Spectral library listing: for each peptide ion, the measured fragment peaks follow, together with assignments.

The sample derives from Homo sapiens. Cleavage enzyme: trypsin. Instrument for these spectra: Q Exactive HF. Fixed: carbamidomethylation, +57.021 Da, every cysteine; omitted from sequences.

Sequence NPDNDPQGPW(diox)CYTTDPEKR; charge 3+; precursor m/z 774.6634
170.0602; 56.2% | 172.1078; 2.8% | 175.1187; 13.5% = y1 | 184.1088; 2.9% = a2 | 185.0930; 5.7% = internal PD-CO | 195.0768; 13.8% = b2-NH3
212.1035; 11.9% = b2 | 213.0870; 2.5% = internal PD | 226.1191; 14.7% = internal PQ | 239.0821; 3.0% | 265.1588; 12.4% = y4++ | 276.1548; 4.5%
283.1409; 9.6% = internal PQG | 292.0926; 7.1% | 303.2142; 25.6% = y2 | 309.1191; 3.1% = b3-H2O | 310.1049; 8.8% = b3-NH3 | 327.1313; 7.2% = b3
330.0905; 11.0% | 341.1613; 2.5% | 375.2246; 6.4% | 397.2208; 20.7% | 401.1836; 8.4% | 404.1980; 5.5%
419.6697; 2.5% | 423.7212; 2.5% = y7++ | 424.1494; 6.1% = b4-NH3 | 441.1729; 6.2% = b4 | 442.1580; 22.2% = internal PDND | 463.1120; 6.9%
474.2937; 5.8% | 480.1406; 4.9% | 521.1641; 5.8% | 522.1469; 16.1% | 527.2957; 8.0% | 528.2042; 3.2% = a5
529.3094; 100.0% = y4 | 530.2254; 2.7% | 538.1898; 6.9% = b5-H2O | 538.2738; 3.2% | 539.1753; 14.4% = b5-NH3 | 556.1992; 40.8% = b5
569.7483; 2.7% | 594.2658; 10.6% | 644.3332; 11.1% = y5 | 645.3245; 6.1% | 653.2766; 3.0% | 661.2973; 7.9%
667.2725; 6.0% = internal PDNDPQ | 670.2792; 3.0% | 724.2976; 6.4% | 728.3572; 7.1% = y6-NH3 | 745.3878; 14.2% = y6 | 753.3404; 5.3%
757.8641; 5.3% | 758.3663; 8.1% | 764.2901; 5.6% = b7-NH3 | 771.3398; 10.5% = y12++ | 781.3093; 21.4% = b7 | 782.3346; 13.5%
803.8718; 3.4% | 804.2850; 2.9% | 821.3085; 15.3% = b8-NH3 | 822.3585; 2.9% | 822.8885; 7.1% | 823.4014; 2.8%
829.4021; 8.1% = y7-NH3 | 838.3369; 37.4% = b8 | 846.4324; 24.8% = y7 | 854.3961; 3.4% | 872.4018; 5.4% | 874.8930; 3.2% = y14-H2O++
883.4014; 2.6% | 883.8898; 10.7% = y14++ | 884.4097; 9.8% | 902.4466; 3.0% | 935.3972; 6.9% = b9 | 937.4080; 2.9%
952.4130; 36.5% | 992.4511; 6.3% | 1009.4977; 21.8% = y8 | 1023.4677; 9.2% | 1026.9468; 5.9% | 1035.4630; 25.1%
1042.4534; 9.1% | 1042.9412; 10.0% | 1048.4828; 2.5% | 1051.4459; 13.1% | 1061.4835; 14.1% | 1078.5155; 10.6%
1090.4631; 2.5% | 1094.4879; 2.4% | 1110.4856; 8.0% | 1152.4817; 5.4% = y9-NH3 | 1169.5222; 10.5% = y9 | 1170.5406; 5.7%
1187.5392; 7.8% | 1207.5116; 9.2% | 1321.5823; 8.4% | 1514.7214; 2.9%
Probability: 0.85